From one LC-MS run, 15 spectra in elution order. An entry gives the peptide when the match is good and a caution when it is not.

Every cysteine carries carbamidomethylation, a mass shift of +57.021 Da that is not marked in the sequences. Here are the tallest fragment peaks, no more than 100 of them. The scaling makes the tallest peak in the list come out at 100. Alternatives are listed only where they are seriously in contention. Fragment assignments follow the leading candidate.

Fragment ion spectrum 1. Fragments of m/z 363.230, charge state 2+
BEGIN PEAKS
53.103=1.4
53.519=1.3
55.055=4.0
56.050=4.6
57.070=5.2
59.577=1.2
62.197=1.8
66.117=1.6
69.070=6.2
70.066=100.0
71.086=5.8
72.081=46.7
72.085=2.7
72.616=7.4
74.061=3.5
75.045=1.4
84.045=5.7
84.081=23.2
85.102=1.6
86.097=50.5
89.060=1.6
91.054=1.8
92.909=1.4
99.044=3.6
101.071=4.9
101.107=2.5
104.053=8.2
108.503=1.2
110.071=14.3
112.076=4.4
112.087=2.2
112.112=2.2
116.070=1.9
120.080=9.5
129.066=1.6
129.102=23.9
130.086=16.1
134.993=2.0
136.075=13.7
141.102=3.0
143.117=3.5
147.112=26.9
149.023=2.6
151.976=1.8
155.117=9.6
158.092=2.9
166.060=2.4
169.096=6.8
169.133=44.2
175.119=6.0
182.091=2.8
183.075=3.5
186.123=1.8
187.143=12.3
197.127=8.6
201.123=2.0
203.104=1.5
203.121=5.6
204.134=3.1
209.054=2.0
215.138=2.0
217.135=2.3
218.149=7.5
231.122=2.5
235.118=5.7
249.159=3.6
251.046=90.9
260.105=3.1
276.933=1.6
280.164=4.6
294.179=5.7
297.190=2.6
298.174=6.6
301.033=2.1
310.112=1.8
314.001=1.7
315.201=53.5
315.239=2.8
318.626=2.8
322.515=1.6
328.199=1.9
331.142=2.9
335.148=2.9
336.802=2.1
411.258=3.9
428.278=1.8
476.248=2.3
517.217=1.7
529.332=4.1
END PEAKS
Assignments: none
First choice: unidentified
Measured neutral mass: 724.445 Da

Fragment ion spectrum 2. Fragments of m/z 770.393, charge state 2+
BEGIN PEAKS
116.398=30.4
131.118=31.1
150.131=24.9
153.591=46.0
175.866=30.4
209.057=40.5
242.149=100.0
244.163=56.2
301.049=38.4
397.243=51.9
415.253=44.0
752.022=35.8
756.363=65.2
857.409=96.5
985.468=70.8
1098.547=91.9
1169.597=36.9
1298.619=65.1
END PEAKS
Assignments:
| m/z | ion |
|---|---|
| 756.363 | y7 |
| 857.409 | y8 |
| 985.468 | y9 |
| 1098.547 | y10 |
| 1169.597 | y11 |
| 1298.619 | y12 |
| 242.149 | b2 |
First choice: LQEALQTASSHAQR - 90%
Calculated mass: 1538.7801 Da | Intensity explained: 55% | Measured neutral mass: 1538.771 Da

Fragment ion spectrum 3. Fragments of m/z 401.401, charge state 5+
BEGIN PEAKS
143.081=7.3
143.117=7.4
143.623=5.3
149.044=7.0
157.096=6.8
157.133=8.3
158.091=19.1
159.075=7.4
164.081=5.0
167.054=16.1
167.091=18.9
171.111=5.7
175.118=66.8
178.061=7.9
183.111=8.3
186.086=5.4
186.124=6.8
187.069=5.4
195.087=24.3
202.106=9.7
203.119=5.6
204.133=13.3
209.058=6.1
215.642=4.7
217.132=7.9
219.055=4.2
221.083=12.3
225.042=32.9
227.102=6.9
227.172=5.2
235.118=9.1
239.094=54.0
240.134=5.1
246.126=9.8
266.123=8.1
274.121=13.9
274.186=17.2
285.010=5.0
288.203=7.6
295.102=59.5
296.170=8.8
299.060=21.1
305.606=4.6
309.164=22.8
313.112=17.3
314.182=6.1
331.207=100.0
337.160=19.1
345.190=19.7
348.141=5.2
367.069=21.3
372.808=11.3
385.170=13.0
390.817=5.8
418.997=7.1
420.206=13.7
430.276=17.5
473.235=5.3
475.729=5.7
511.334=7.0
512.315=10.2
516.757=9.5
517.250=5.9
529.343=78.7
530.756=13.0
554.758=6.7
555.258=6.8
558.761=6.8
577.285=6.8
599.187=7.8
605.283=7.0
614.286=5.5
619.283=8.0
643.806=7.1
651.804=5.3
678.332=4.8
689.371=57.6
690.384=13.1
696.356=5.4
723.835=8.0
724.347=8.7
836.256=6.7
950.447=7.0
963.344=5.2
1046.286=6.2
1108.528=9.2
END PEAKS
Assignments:
| m/z | ion |
|---|---|
| 175.118 | y1 |
| 274.186 | y2 |
| 331.207 | y3 |
| 430.276 | y4 |
| 215.642 | y4++ |
| 143.081 | b2 |
| 337.160 | b4 |
| 530.756 | b10++ |
| 643.806 | b12++ |
| 158.091 | y1-NH3 |
| 314.182 | y3-NH3 |
| 309.164 | a4 |
| 266.123 | int(AGH) |
| 385.170 | int(PETG) |
| 724.347 | int(PFEGRH) |
First choice: AAGHPFEGRHPETGEVGVR - 90%
Calculated mass: 2001.9769 Da | Intensity explained: 28% | Measured neutral mass: 2001.969 Da

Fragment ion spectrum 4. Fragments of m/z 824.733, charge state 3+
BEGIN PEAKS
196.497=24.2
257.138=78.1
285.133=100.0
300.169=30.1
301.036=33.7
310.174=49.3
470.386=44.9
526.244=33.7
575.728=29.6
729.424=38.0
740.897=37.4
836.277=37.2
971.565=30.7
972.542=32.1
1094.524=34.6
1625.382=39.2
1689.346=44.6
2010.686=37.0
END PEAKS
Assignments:
| m/z | ion |
|---|---|
| 729.424 | y7 |
| 971.565 | y9 |
| 1094.524 | y21++ |
| 285.133 | b2 |
| 257.138 | a2 |
First choice: HFPGHGDTNADSHKELPVVTASR - 60% or none of these - 40%
Measured neutral mass: 2471.177 Da

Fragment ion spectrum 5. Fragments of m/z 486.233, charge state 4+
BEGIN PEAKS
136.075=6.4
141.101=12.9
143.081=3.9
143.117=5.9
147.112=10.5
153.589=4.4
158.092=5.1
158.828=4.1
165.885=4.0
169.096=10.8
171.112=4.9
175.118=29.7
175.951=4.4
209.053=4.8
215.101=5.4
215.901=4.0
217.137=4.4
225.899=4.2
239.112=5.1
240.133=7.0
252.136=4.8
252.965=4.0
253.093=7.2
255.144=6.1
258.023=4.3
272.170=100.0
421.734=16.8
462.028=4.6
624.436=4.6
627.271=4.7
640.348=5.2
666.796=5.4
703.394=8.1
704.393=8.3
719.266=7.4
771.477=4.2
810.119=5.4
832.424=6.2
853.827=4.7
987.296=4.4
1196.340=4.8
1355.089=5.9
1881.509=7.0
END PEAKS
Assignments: none
First choice: not identified
Measured neutral mass: 1940.903 Da

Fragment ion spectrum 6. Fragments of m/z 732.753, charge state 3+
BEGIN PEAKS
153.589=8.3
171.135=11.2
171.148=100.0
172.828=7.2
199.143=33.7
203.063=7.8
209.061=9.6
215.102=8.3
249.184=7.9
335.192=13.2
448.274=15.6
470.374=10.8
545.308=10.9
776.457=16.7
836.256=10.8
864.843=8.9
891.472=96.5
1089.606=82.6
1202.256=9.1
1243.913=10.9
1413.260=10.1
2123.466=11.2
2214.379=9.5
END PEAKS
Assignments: none
First choice: unassigned
Measured neutral mass: 2195.237 Da

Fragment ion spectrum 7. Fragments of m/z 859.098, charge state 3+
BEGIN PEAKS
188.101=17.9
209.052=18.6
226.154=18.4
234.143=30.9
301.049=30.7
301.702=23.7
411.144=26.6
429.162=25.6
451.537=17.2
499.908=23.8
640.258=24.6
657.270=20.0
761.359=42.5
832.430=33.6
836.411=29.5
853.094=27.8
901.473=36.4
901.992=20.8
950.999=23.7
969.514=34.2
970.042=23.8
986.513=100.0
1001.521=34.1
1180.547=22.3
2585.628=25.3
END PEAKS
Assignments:
| m/z | ion |
|---|---|
| 234.143 | y2 |
| 761.359 | y7 |
| 986.513 | y9 |
| 901.473 | y16++ |
| 950.999 | y17++ |
| 1001.521 | y18++ |
| 836.411 | y15-NH3++ |
| 429.162 | b4-NH3 |
| 657.270 | b6-H2O |
| 188.101 | a2 |
| 853.094 | precursor-H2O+++ |
| 226.154 | int(KP) |
First choice: QSETQTVLQM(ox)ADLKPKPATEESK - 90%
Calculated mass: 2574.2847 Da | Intensity explained: 56% | Measured neutral mass: 2574.272 Da

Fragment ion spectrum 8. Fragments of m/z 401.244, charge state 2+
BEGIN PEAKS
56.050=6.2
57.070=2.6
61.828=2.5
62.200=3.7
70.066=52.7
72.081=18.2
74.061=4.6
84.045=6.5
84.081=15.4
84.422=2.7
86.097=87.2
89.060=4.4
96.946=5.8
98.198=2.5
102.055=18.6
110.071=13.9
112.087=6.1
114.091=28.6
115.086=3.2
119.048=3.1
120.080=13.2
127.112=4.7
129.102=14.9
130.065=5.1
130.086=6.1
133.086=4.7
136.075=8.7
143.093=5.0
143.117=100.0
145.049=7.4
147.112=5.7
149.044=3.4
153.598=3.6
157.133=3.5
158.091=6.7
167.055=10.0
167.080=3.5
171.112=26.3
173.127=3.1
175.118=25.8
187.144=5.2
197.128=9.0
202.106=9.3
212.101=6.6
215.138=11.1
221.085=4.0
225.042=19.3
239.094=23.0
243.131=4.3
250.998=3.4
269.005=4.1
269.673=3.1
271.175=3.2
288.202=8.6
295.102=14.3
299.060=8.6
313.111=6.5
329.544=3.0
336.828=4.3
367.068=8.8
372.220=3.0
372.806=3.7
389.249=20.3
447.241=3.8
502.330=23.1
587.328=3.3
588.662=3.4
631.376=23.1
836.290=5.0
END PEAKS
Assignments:
| m/z | ion |
|---|---|
| 175.118 | y1 |
| 288.202 | y2 |
| 389.249 | y3 |
| 502.330 | y4 |
| 631.376 | y5 |
| 171.112 | b2 |
| 158.091 | y1-NH3 |
| 271.175 | y2-NH3 |
| 372.220 | y3-NH3 |
| 143.117 | a2 |
| 187.144 | int(IT-CO) |
| 197.128 | int(IT-H2O) |
| 215.138 | int(IT) |
| 243.131 | int(LE) |
| 74.061 | imm T |
| 84.045 | imm E-H2O |
| 86.097 | imm L/I |
| 102.055 | imm E |
| 112.087 | imm R-NH3 |
First choice: GLEITLR - 85% or none of these - 15%
Calculated mass: 800.4756 Da | Intensity explained: 49% | Measured neutral mass: 800.473 Da

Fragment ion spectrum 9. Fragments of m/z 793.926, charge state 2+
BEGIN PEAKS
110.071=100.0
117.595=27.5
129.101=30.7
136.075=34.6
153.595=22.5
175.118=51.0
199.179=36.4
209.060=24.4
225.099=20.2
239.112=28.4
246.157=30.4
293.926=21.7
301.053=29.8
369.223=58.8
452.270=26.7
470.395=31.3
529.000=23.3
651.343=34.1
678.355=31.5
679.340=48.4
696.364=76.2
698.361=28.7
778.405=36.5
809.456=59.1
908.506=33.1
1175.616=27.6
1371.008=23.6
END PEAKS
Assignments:
| m/z | ion |
|---|---|
| 175.118 | y1 |
| 369.223 | y3 |
| 696.364 | y6 |
| 679.340 | b6 |
| 778.405 | b7 |
| 678.355 | y6-H2O |
| 199.179 | a2 |
| 651.343 | a6 |
| 110.071 | imm H |
First choice: LLEEGHVLPTEPPR - 90%
Calculated mass: 1585.8464 Da | Intensity explained: 47% | Measured neutral mass: 1585.837 Da

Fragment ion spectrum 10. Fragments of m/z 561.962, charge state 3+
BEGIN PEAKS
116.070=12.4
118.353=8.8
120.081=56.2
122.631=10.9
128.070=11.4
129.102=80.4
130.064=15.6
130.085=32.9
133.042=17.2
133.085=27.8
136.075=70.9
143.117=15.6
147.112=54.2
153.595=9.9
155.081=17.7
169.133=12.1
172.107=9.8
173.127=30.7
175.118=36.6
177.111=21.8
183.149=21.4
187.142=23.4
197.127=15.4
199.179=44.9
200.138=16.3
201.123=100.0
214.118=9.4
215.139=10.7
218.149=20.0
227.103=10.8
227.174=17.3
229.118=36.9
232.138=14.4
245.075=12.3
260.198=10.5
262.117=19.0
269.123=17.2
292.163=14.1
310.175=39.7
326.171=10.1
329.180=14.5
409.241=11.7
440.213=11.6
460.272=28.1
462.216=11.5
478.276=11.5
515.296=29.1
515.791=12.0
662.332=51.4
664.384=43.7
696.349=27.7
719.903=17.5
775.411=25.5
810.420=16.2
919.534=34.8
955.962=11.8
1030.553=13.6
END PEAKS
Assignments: none
First choice: unassigned
Measured neutral mass: 1682.864 Da

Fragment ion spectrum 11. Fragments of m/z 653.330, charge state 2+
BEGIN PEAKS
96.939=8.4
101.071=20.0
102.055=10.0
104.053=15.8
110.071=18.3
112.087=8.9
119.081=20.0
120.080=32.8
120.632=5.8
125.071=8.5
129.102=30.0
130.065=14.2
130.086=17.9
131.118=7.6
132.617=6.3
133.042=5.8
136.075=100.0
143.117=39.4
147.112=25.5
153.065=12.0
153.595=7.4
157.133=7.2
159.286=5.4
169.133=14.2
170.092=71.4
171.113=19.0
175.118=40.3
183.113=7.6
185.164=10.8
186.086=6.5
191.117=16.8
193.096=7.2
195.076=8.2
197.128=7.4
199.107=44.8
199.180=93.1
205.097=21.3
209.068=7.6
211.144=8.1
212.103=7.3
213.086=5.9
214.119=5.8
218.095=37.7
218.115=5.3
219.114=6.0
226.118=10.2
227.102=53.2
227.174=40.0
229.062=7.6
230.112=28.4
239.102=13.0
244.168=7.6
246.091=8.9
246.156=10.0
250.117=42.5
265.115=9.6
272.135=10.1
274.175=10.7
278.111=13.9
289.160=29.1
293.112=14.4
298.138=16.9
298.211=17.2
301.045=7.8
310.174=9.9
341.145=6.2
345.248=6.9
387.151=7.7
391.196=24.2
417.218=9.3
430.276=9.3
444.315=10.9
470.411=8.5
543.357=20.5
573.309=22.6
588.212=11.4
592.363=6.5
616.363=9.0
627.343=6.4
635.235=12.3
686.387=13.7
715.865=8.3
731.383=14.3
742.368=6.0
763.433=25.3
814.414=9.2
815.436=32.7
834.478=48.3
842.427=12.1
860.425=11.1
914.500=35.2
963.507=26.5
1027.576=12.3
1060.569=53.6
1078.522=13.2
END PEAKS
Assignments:
| m/z | ion |
|---|---|
| 175.118 | y1 |
| 246.156 | y2 |
| 430.276 | y4 |
| 543.357 | y5 |
| 763.433 | y7 |
| 834.478 | y8 |
| 963.507 | y9 |
| 1060.569 | y10 |
| 246.091 | b2 |
| 229.062 | b2-NH3 |
| 218.095 | a2 |
| 298.138 | int(PEA) |
| 298.211 | int(LAL) |
| 102.055 | imm E |
| 104.053 | imm M |
| 112.087 | imm R-NH3 |
| 136.075 | imm Y |
First choice: NMPEAGYLALAR - 99%
Calculated mass: 1304.6547 Da | Intensity explained: 26% | Measured neutral mass: 1304.645 Da

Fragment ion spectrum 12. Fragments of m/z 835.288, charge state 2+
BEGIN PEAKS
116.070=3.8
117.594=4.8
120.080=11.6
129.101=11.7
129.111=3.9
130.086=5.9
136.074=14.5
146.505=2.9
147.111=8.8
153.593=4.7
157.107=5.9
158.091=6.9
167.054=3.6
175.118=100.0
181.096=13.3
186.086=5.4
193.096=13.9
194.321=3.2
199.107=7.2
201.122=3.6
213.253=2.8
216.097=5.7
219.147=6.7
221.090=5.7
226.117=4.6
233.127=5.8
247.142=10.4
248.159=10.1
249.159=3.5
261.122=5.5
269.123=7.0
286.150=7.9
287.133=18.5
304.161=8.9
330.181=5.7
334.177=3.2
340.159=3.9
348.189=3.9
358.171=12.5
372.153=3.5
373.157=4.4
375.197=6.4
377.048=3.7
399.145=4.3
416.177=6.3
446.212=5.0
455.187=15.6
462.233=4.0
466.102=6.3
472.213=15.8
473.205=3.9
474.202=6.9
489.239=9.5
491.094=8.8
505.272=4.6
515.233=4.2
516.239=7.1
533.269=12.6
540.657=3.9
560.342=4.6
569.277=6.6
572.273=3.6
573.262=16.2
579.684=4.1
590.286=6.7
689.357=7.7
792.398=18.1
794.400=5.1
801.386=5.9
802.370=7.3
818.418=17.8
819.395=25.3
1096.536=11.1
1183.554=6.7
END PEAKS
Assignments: none
First choice: unassigned
Measured neutral mass: 1668.561 Da

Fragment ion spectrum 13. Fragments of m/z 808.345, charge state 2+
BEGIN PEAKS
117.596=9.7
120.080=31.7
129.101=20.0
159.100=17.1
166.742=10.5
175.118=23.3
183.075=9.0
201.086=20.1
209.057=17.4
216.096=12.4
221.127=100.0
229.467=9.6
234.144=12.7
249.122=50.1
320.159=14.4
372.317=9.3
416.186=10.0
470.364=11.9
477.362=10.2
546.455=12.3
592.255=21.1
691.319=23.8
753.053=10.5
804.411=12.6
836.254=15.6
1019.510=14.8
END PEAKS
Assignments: none
First choice: unknown
Measured neutral mass: 1614.675 Da

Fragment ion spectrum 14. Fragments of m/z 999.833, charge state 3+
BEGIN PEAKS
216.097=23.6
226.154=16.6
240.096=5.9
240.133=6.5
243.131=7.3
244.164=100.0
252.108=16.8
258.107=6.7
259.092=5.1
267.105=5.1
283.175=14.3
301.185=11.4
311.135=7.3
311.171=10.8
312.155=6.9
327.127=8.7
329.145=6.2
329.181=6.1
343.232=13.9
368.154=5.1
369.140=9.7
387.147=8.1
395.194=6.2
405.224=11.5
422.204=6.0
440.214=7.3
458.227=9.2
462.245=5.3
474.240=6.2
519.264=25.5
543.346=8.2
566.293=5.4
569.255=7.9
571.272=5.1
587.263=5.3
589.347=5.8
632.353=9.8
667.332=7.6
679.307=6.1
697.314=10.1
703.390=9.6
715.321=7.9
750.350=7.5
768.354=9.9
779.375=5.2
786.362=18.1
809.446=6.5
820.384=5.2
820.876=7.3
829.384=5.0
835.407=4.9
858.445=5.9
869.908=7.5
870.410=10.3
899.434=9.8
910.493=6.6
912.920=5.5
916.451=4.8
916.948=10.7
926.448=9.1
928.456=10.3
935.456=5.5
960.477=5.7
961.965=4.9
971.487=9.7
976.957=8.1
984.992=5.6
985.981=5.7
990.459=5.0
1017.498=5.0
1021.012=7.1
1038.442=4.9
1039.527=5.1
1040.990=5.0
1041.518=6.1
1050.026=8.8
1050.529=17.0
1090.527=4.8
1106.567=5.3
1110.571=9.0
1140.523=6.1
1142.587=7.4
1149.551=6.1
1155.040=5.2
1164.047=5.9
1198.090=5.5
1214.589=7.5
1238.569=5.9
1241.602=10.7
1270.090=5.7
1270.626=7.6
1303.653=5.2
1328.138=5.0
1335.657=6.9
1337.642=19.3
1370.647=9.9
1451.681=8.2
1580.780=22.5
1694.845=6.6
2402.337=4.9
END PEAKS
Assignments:
| m/z | ion |
|---|---|
| 244.164 | y2 |
| 343.232 | y3 |
| 543.346 | y5 |
| 809.446 | y7 |
| 405.224 | y7++ |
| 910.493 | y8 |
| 1039.527 | y9 |
| 1110.571 | y10 |
| 1241.602 | y11 |
| 1370.647 | y12 |
| 1580.780 | y14 |
| 1694.845 | y15 |
| 916.451 | y16++ |
| 1050.026 | y19++ |
| 1106.567 | y20++ |
| 1270.626 | y23++ |
| 216.097 | b3 |
| 329.181 | b4 |
| 458.227 | b5 |
| 587.263 | b6 |
| 715.321 | b7 |
| 786.362 | b8 |
| 899.434 | b9 |
| 1303.653 | b13 |
| 1328.138 | b25++ |
| 226.154 | y2-H2O |
| 1041.518 | y19-NH3++ |
| 311.171 | b4-H2O |
| 440.214 | b5-H2O |
| 569.255 | b6-H2O |
| 697.314 | b7-H2O |
| 768.354 | b8-H2O |
| 1149.551 | b12-NH3 |
| 870.410 | b17-NH3++ |
| 935.456 | b18-H2O++ |
| 971.487 | b19-NH3++ |
| 1155.040 | b22-NH3++ |
| 1270.090 | b24-NH3++ |
| 301.185 | a4 |
| 240.096 | int(EQ-H2O) |
| 243.131 | int(LE) |
| 252.108 | int(HN) |
| 258.107 | int(EQ) |
| 259.092 | int(EE) |
| 267.105 | int(HE) |
| 311.135 | int(EQA-H2O) |
| 329.145 | int(EQA) |
| 368.154 | int(ETH) |
| 369.140 | int(EEQ-H2O) |
| 387.147 | int(EEQ) |
| 462.245 | int(PIHN) |
| 1050.529 | y19++ isotope |
First choice: AGSLEEQAIGPIHNPIEMAETHETVVPK - 99%
Calculated mass: 2996.4913 Da | Intensity explained: 61% | Measured neutral mass: 2996.477 Da

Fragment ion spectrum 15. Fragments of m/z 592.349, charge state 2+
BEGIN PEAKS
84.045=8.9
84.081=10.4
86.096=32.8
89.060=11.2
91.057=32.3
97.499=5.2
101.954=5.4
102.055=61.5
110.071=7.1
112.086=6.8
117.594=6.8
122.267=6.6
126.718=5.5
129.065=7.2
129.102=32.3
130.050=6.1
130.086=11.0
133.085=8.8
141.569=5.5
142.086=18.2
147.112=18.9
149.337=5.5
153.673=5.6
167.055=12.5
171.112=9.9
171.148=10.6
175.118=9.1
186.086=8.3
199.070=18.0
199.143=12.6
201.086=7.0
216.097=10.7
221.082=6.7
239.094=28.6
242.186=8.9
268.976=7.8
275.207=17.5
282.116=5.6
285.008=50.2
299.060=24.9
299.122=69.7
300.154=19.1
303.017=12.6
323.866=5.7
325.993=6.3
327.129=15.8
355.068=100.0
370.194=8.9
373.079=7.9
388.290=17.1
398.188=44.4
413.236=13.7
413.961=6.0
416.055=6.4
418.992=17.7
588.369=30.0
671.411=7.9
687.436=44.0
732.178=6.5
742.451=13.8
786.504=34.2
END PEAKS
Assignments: none
First choice: none found
Measured neutral mass: 1182.683 Da

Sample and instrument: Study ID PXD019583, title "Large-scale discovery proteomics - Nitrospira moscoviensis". The biological material was derived from Nitrospira moscoviensis. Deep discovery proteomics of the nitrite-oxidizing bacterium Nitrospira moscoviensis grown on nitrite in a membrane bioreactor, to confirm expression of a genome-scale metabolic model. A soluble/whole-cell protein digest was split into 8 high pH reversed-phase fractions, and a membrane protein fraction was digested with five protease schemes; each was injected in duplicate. Experimental condition: run type: fraction series; strain: M-1; genome: NZ_CP011801.1; material: cells; medium: NOB mineral salts medium with nitrite; setting: membrane bioreactor, steady state; extract: soluble protein fraction, high pH reversed-phase fractionated; fraction: high pH fraction 4. enzyme=trypsin. Source instrument: Q Exactive.